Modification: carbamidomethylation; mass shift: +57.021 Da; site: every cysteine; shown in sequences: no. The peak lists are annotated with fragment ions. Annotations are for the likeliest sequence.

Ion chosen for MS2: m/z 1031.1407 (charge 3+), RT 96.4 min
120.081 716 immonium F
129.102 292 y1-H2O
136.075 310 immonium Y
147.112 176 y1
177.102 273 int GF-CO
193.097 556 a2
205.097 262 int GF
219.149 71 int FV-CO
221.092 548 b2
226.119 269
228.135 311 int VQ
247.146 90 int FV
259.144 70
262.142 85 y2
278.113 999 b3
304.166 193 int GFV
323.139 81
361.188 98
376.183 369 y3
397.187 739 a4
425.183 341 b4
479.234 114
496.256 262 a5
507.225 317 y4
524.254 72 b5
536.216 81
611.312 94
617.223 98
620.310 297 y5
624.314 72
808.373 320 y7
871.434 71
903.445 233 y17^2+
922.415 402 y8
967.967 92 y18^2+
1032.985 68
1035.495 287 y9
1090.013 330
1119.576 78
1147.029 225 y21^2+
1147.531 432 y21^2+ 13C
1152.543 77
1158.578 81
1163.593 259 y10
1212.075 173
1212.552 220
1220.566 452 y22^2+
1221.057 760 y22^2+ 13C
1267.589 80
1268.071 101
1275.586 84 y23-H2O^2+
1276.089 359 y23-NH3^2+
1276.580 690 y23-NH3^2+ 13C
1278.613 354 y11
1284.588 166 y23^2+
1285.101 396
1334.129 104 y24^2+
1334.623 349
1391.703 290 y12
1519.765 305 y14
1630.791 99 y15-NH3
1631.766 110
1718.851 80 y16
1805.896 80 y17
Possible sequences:
1. GYGFVQFDNEESAQGAIDKLNGMLMNDK: 99%
Calculated monoisotopic mass: 3090.4063 Da
Precursor error: -1.9 ppm
Bond coverage: 21 of 27
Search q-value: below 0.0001
Source protein: Polyadenylate-binding protein (LOC101261596, A0A3Q7JBV0)
Protein's organism: Solanum lycopersicum
Observed mass: 3090.400 Da
Order not shown by the fragments: G1-Y2, D8-E10, A13-Q14, G15-A16, G22-M23

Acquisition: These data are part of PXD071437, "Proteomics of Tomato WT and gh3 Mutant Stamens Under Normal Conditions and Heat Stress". The sample derives from Solanum lycopersicum. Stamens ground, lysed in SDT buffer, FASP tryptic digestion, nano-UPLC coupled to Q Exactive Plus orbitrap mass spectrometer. The sample: strain: Micro-Tom; material: stamens from 10 mm floral buds. Protein cleavage by trypsin.